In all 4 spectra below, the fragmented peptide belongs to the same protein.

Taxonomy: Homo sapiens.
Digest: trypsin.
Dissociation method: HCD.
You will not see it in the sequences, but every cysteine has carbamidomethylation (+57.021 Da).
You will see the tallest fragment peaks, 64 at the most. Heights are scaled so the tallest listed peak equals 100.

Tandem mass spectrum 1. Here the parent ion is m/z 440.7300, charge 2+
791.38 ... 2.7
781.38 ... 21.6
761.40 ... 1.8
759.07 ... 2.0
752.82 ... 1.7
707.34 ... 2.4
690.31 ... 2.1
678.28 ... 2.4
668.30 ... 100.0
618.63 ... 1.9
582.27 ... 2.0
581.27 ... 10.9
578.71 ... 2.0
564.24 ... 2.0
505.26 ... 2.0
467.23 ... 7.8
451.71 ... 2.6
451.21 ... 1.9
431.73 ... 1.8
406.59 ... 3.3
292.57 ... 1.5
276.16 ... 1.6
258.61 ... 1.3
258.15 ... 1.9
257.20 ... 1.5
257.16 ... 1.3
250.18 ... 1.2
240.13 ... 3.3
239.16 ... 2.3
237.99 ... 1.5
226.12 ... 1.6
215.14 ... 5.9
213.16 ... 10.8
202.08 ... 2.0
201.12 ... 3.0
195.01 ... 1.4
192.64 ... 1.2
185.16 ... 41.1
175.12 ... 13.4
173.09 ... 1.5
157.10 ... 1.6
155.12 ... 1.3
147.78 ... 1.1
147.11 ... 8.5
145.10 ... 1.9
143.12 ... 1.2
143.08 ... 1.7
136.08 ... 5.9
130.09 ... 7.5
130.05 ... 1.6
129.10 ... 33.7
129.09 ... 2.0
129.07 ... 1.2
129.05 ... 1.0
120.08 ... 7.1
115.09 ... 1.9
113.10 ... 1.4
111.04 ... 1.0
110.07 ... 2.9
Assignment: VLSNYER - 0.98
Marked peaks:
791.38 ... 2.7 ?
781.38 ... 21.6 y6+
761.40 ... 1.8 ?
759.07 ... 2.0 ?
752.82 ... 1.7 ?
707.34 ... 2.4 ?
690.31 ... 2.1 ?
678.28 ... 2.4 ?
668.30 ... 100.0 y5+
618.63 ... 1.9 ?
582.27 ... 2.0 ?
581.27 ... 10.9 y4+
578.71 ... 2.0 ?
564.24 ... 2.0 y4-NH3+
505.26 ... 2.0 ?
467.23 ... 7.8 y3+
451.71 ... 2.6 ?
451.21 ... 1.9 ?
431.73 ... 1.8 prec-H2O++
406.59 ... 3.3 ?
292.57 ... 1.5 ?
276.16 ... 1.6 ?
258.61 ... 1.3 ?
258.15 ... 1.9 ?
257.20 ... 1.5 ?
257.16 ... 1.3 ?
250.18 ... 1.2 ?
240.13 ... 3.3 ?
239.16 ... 2.3 ?
237.99 ... 1.5 ?
226.12 ... 1.6 ?
215.14 ... 5.9 ?
213.16 ... 10.8 b2+
202.08 ... 2.0 internal SN
201.12 ... 3.0 internal LS
195.01 ... 1.4 ?
192.64 ... 1.2 ?
185.16 ... 41.1 a2+
175.12 ... 13.4 y1+
173.09 ... 1.5 ?
157.10 ... 1.6 ?
155.12 ... 1.3 ?
147.78 ... 1.1 ?
147.11 ... 8.5 ?
145.10 ... 1.9 ?
143.12 ... 1.2 ?
143.08 ... 1.7 ?
136.08 ... 5.9 Imm-Y
130.09 ... 7.5 ?
130.05 ... 1.6 ?
129.10 ... 33.7 ?
129.09 ... 2.0 ?
129.07 ... 1.2 ?
129.05 ... 1.0 ?
120.08 ... 7.1 ?
115.09 ... 1.9 ?
113.10 ... 1.4 ?
111.04 ... 1.0 ?
110.07 ... 2.9 ?

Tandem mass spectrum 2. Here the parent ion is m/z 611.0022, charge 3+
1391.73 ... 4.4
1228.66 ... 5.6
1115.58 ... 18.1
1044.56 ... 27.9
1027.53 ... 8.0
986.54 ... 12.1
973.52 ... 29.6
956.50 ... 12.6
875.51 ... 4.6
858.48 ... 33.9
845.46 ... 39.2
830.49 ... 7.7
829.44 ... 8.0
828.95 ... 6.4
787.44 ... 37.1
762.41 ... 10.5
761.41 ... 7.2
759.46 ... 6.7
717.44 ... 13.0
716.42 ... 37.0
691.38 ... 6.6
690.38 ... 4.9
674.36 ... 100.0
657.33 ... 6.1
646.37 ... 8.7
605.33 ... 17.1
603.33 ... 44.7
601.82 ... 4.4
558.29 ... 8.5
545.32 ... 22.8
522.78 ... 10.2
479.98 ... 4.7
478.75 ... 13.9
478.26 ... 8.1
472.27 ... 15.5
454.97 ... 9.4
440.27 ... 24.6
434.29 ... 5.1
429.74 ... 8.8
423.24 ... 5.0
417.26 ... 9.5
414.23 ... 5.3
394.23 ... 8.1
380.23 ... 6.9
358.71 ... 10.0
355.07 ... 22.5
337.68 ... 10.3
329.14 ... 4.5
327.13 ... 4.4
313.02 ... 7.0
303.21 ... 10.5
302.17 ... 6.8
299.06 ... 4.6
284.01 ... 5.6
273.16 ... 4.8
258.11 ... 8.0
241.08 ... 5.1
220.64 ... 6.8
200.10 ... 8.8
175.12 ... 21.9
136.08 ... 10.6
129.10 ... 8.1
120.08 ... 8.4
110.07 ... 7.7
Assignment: RIFQEIAQELYHKR - 0.99
Marked peaks:
1391.73 ... 4.4 b11+
1228.66 ... 5.6 b10+
1115.58 ... 18.1 b9+
1044.56 ... 27.9 y8+
1027.53 ... 8.0 y8-NH3+
986.54 ... 12.1 b8+
973.52 ... 29.6 y7+
956.50 ... 12.6 y7-NH3+
875.51 ... 4.6 ?
858.48 ... 33.9 b7+
845.46 ... 39.2 y6+
830.49 ... 7.7 a7+
829.44 ... 8.0 y13-NH3++
828.95 ... 6.4 b13++
787.44 ... 37.1 b6+
762.41 ... 10.5 ?
761.41 ... 7.2 ?
759.46 ... 6.7 a6+
717.44 ... 13.0 ?
716.42 ... 37.0 y5+
691.38 ... 6.6 ?
690.38 ... 4.9 ?
674.36 ... 100.0 b5+
657.33 ... 6.1 b5-NH3+
646.37 ... 8.7 a5+
605.33 ... 17.1 prec-NH3+++
603.33 ... 44.7 y4+
601.82 ... 4.4 ?
558.29 ... 8.5 b9++
545.32 ... 22.8 b4+
522.78 ... 10.2 y8++
479.98 ... 4.7 ?
478.75 ... 13.9 y7-NH3++
478.26 ... 8.1 y7-H2O++
472.27 ... 15.5 ?
454.97 ... 9.4 ?
440.27 ... 24.6 y3+
434.29 ... 5.1 ?
429.74 ... 8.8 b7++
423.24 ... 5.0 ?
417.26 ... 9.5 b3+
414.23 ... 5.3 y6-H2O++
394.23 ... 8.1 b6++
380.23 ... 6.9 ?
358.71 ... 10.0 y5++
355.07 ... 22.5 ?
337.68 ... 10.3 b5++
329.14 ... 4.5 internal AQE
327.13 ... 4.4 ?
313.02 ... 7.0 ?
303.21 ... 10.5 y2+
302.17 ... 6.8 y4++
299.06 ... 4.6 ?
284.01 ... 5.6 ?
273.16 ... 4.8 b4++
258.11 ... 8.0 internal QE
241.08 ... 5.1 ?
220.64 ... 6.8 y3++
200.10 ... 8.8 internal AQ
175.12 ... 21.9 y1+
136.08 ... 10.6 Imm-Y
129.10 ... 8.1 ?
120.08 ... 8.4 Imm-F
110.07 ... 7.7 Imm-H

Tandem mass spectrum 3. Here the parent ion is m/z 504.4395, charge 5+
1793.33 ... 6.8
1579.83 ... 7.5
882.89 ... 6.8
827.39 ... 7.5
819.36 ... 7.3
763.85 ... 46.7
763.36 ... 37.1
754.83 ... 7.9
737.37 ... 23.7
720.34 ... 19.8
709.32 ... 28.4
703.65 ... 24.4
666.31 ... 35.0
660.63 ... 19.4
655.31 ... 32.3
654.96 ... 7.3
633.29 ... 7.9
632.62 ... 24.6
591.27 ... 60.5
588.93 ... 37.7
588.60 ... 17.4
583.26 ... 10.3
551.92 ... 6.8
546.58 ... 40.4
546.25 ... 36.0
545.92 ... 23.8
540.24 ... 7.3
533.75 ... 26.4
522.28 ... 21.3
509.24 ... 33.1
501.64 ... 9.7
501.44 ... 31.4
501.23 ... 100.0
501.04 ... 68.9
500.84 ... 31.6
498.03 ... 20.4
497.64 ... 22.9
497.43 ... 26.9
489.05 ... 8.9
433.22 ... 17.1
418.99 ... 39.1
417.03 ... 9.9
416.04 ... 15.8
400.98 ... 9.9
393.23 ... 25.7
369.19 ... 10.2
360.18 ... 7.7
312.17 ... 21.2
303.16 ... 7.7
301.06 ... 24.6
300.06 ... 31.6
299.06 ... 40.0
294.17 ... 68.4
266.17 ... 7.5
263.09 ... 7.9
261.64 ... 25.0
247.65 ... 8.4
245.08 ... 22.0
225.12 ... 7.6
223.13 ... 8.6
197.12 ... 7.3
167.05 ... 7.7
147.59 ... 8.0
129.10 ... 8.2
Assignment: RHVETNQQSEKDNNTYENRR - 0.99
Marked peaks:
1793.33 ... 6.8 ?
1579.83 ... 7.5 ?
882.89 ... 6.8 b15-NH3++
827.39 ... 7.5 ?
819.36 ... 7.3 ?
763.85 ... 46.7 y12++ iso1
763.36 ... 37.1 y12++
754.83 ... 7.9 y12-NH3++
737.37 ... 23.7 b6+
720.34 ... 19.8 b6-NH3+
709.32 ... 28.4 y17+++
703.65 ... 24.4 ?
666.31 ... 35.0 y16+++
660.63 ... 19.4 ?
655.31 ... 32.3 y10++
654.96 ... 7.3 ?
633.29 ... 7.9 ?
632.62 ... 24.6 y15+++
591.27 ... 60.5 y9++
588.93 ... 37.7 ?
588.60 ... 17.4 ?
583.26 ... 10.3 ?
551.92 ... 6.8 y13+++
546.58 ... 40.4 ?
546.25 ... 36.0 ?
545.92 ... 23.8 ?
540.24 ... 7.3 ?
533.75 ... 26.4 y8++
522.28 ... 21.3 b4+
509.24 ... 33.1 y12+++
501.64 ... 9.7 prec-NH3^5 iso3
501.44 ... 31.4 prec-NH3^5 iso2
501.23 ... 100.0 prec-NH3^5 iso1
501.04 ... 68.9 prec-NH3^5
500.84 ... 31.6 prec-H2O^5
498.03 ... 20.4 ?
497.64 ... 22.9 ?
497.43 ... 26.9 ?
489.05 ... 8.9 ?
433.22 ... 17.1 b7++
418.99 ... 39.1 ?
417.03 ... 9.9 ?
416.04 ... 15.8 ?
400.98 ... 9.9 ?
393.23 ... 25.7 b3+
369.19 ... 10.2 b6++
360.18 ... 7.7 b6-H2O++
312.17 ... 21.2 b5++
303.16 ... 7.7 b5-H2O++
301.06 ... 24.6 ?
300.06 ... 31.6 ?
299.06 ... 40.0 ?
294.17 ... 68.4 b2+
266.17 ... 7.5 a2+
263.09 ... 7.9 ?
261.64 ... 25.0 b4++
247.65 ... 8.4 ?
245.08 ... 22.0 ?
225.12 ... 7.6 ?
223.13 ... 8.6 y3++
197.12 ... 7.3 b3++
167.05 ... 7.7 ?
147.59 ... 8.0 b2++
129.10 ... 8.2 ?

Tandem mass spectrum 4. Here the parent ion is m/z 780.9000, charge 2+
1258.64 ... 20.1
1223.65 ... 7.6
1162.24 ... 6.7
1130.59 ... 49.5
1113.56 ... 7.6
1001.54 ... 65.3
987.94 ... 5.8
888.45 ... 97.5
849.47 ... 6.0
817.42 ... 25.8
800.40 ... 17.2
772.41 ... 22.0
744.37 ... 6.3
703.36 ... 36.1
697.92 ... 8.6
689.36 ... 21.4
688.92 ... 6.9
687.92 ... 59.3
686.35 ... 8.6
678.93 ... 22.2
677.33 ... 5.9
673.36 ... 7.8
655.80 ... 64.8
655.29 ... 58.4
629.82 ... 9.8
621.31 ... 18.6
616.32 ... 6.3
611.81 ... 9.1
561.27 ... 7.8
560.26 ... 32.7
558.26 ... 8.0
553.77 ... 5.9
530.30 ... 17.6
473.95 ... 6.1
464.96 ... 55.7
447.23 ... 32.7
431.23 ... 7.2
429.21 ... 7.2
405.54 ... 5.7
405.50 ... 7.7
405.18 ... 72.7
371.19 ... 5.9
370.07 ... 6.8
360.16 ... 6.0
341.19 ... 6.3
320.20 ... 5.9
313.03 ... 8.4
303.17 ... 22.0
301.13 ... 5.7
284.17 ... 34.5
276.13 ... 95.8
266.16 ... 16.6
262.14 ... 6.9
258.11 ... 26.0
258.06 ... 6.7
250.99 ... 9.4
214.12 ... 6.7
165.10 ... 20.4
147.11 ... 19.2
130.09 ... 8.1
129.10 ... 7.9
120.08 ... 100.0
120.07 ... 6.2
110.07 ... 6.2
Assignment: (ac)-IFQEIAQELYHK - 0.90
Marked peaks:
1258.64 ... 20.1 y10+
1223.65 ... 7.6 ?
1162.24 ... 6.7 ?
1130.59 ... 49.5 y9+
1113.56 ... 7.6 y9-NH3+
1001.54 ... 65.3 y8+
987.94 ... 5.8 ?
888.45 ... 97.5 y7+
849.47 ... 6.0 ?
817.42 ... 25.8 y6+
800.40 ... 17.2 y6-NH3+
772.41 ... 22.0 ?
744.37 ... 6.3 ?
703.36 ... 36.1 y11++
697.92 ... 8.6 ?
689.36 ... 21.4 y5+
688.92 ... 6.9 ?
687.92 ... 59.3 ?
686.35 ... 8.6 ?
678.93 ... 22.2 ?
677.33 ... 5.9 ?
673.36 ... 7.8 b5+
655.80 ... 64.8 ?
655.29 ... 58.4 ?
629.82 ... 9.8 y10++
621.31 ... 18.6 y10-NH3++
616.32 ... 6.3 ?
611.81 ... 9.1 ?
561.27 ... 7.8 ?
560.26 ... 32.7 ?
558.26 ... 8.0 ?
553.77 ... 5.9 ?
530.30 ... 17.6 ?
473.95 ... 6.1 ?
464.96 ... 55.7 ?
447.23 ... 32.7 y3+
431.23 ... 7.2 b3+
429.21 ... 7.2 ?
405.54 ... 5.7 ?
405.50 ... 7.7 ?
405.18 ... 72.7 internal FQE
371.19 ... 5.9 internal QEI
370.07 ... 6.8 ?
360.16 ... 6.0 ?
341.19 ... 6.3 ?
320.20 ... 5.9 ?
313.03 ... 8.4 ?
303.17 ... 22.0 b2+
301.13 ... 5.7 internal YH
284.17 ... 34.5 y2+
276.13 ... 95.8 internal FQ
266.16 ... 16.6 y2-H2O+
262.14 ... 6.9 ?
258.11 ... 26.0 internal QE
258.06 ... 6.7 ?
250.99 ... 9.4 ?
214.12 ... 6.7 ?
165.10 ... 20.4 ?
147.11 ... 19.2 y1+
130.09 ... 8.1 y1-NH3+
129.10 ... 7.9 y1-H2O+
120.08 ... 100.0 Imm-F
120.07 ... 6.2 ?
110.07 ... 6.2 Imm-H

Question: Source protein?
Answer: Immunoglobulin superfamily member 6 (IGSF6, O95976).

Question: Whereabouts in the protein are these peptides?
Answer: RIFQEIAQELYHKR (201-214), IFQEIAQELYHK (202-213), RHVETNQQSEKDNNTYENRR (214-233), VLSNYER (234-240).

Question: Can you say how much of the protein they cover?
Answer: The protein has 241 residues and they cover 40 of them (17%).